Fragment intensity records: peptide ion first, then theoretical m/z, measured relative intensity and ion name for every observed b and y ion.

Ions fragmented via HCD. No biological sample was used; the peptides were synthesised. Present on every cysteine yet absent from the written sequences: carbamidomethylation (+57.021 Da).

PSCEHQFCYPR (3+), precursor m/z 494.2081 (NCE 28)
peak(692.282, 100) [y10++]
peak(370.145, 27) [b6++]
peak(742.334, 26) [y5+]
peak(648.766, 24) [y9++]
peak(595.266, 22) [y4+]
peak(611.224, 15) [b5+]
peak(435.235, 11) [y3+]
peak(870.393, 10) [y6+]
peak(272.172, 10) [y2+]
peak(504.229, 9) [y7++]
peak(175.119, 7) [y1+]
peak(185.092, 6) [b2+]
peak(568.751, 5) [y8++]
peak(306.116, 5) [b5++]
peak(443.679, 3) [b7++]
peak(371.671, 3) [y5++]
peak(474.165, 3) [b4+]
peak(523.695, 2) [b8++]
peak(435.700, 2) [y6++]
peak(1136.494, 2) [y8+]
peak(739.283, 2) [b6+]
peak(298.136, 2) [y4++]

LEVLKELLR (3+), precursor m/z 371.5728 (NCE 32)
peak(530.330, 100) [y4+]
peak(658.425, 88) [y5+]
peak(771.509, 47) [y6+]
peak(175.119, 43) [y1+]
peak(401.287, 40) [y3+]
peak(243.134, 28) [b2+]
peak(329.716, 25) [y5++]
peak(386.258, 16) [y6++]
peak(288.203, 15) [y2+]
peak(435.792, 5) [y7++]
peak(500.314, 5) [y8++]
peak(342.202, 4) [b3+]
peak(870.577, 1) [y7+]
peak(455.286, 1) [b4+]
peak(712.424, 1) [b6+]

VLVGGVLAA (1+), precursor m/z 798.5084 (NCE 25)
peak(525.340, 100) [b6+]
peak(426.271, 77) [b5+]
peak(638.424, 72) [b7+]
peak(709.461, 64) [b8+]
peak(586.356, 17) [y7+]
peak(487.287, 13) [y6+]
peak(213.160, 9) [b2+]
peak(274.176, 6) [y3+]
peak(312.228, 5) [b3+]
peak(369.250, 4) [b4+]
peak(430.266, 3) [y5+]
peak(373.245, 3) [y4+]
peak(699.440, 1) [y8+]
peak(161.092, 1) [y2+]

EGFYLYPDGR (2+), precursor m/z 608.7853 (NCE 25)
peak(444.220, 100) [y4+]
peak(607.283, 95) [y5+]
peak(720.367, 45) [y6+]
peak(334.140, 28) [b3+]
peak(883.431, 25) [y7+]
peak(232.140, 23) [y2+]
peak(187.071, 15) [b2+]
peak(497.203, 9) [b4+]
peak(610.287, 8) [b5+]
peak(442.219, 4) [y7++]
peak(1030.499, 3) [y8+]
peak(347.167, 3) [y3+]
peak(773.350, 3) [b6+]
peak(515.753, 2) [y8++]
peak(304.145, 1) [y5++]
peak(1087.521, 1) [y9+]
peak(175.119, 1) [y1+]
peak(360.687, 1) [y6++]
peak(544.264, 1) [y9++]
peak(985.430, 1) [b8+]
peak(870.403, 1) [b7+]

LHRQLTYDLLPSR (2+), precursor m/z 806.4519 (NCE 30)
peak(585.372, 100) [y5+]
peak(1027.532, 94) [b8+]
peak(1253.700, 27) [b10+]
peak(1205.652, 19) [y10+]
peak(175.119, 15) [y1+]
peak(359.204, 13) [y3+]
peak(681.380, 12) [y11++]
peak(570.812, 12) [b9++]
peak(1140.616, 10) [b9+]
peak(514.270, 6) [b8++]
peak(407.251, 5) [b3+]
peak(863.462, 4) [y7+]
peak(251.150, 4) [b2+]
peak(1437.785, 4) [b12+]
peak(749.910, 3) [y12++]

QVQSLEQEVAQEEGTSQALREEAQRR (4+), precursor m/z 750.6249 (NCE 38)
peak(175.119, 100) [y1+]
peak(751.395, 57) [y13++]
peak(979.986, 41) [y17++]
peak(880.438, 40) [y15++]
peak(815.916, 31) [y14++]
peak(228.134, 28) [b2+]
peak(944.467, 20) [y16++]
peak(1029.520, 20) [y18++]
peak(882.102, 10) [y23+++]
peak(587.294, 9) [y15+++]
peak(356.193, 9) [b3+]
peak(1094.041, 8) [y19++]
peak(815.397, 8) [y21+++]
peak(685.352, 7) [b6+]
peak(672.361, 7) [y11++]
peak(653.659, 7) [y17+++]
peak(722.884, 7) [y12++]
peak(443.225, 6) [b4+]
peak(544.280, 6) [y14+++]
peak(629.980, 6) [y16+++]
peak(853.092, 6) [y22+++]
peak(813.410, 6) [b7+]
peak(556.309, 5) [b5+]
peak(942.453, 5) [b8+]
peak(942.460, 5) [b25+++]
peak(482.259, 4) [y12+++]
peak(530.316, 4) [y4+]